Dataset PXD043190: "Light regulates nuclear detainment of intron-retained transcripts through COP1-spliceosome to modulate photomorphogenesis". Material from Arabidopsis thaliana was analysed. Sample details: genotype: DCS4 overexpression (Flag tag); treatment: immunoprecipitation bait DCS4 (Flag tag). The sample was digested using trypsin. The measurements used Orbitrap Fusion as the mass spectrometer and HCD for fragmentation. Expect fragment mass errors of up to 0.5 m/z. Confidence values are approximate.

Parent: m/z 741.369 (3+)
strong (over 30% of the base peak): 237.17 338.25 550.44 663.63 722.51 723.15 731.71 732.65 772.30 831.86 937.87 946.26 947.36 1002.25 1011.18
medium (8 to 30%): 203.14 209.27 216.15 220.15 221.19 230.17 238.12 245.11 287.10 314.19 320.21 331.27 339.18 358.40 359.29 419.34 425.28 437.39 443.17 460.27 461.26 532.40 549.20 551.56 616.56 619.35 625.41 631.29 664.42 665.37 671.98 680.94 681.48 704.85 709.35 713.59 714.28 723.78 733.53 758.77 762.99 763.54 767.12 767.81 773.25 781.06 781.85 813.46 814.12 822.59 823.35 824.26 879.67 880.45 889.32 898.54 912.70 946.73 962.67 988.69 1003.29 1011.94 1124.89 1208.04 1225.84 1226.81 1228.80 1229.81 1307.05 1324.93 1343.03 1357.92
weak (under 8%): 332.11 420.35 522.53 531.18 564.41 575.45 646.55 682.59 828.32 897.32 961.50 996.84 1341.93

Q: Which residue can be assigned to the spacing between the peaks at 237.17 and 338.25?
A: The gap is 101.08, which matches threonine (T), residue mass 101.05.

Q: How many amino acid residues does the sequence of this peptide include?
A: Its length is 20 residues.

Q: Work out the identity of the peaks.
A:
ion	m/z
y2	203.14
b2	237.17
b3	338.25
b4	437.39
b5	550.44
b6	663.63
b11++	616.56
b12++	680.94
b13++	731.71
b14++	781.06
b15++	831.86
b17++	946.26
y3-H2O	314.19
b3-H2O	320.21
b4-H2O	419.34
b5-H2O	532.40
b9-H2O	961.50
b15-H2O++	822.59
b16-H2O++	879.67
a2	209.27
a5	522.53
b13-H2O++ or a7	722.51

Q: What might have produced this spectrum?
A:
#1 VHTVLISTQHDETVTNDEIA (99%)

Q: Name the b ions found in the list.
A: b2, b3, b4, b5, b6, b11, b12, b13, b14, b15 and b17.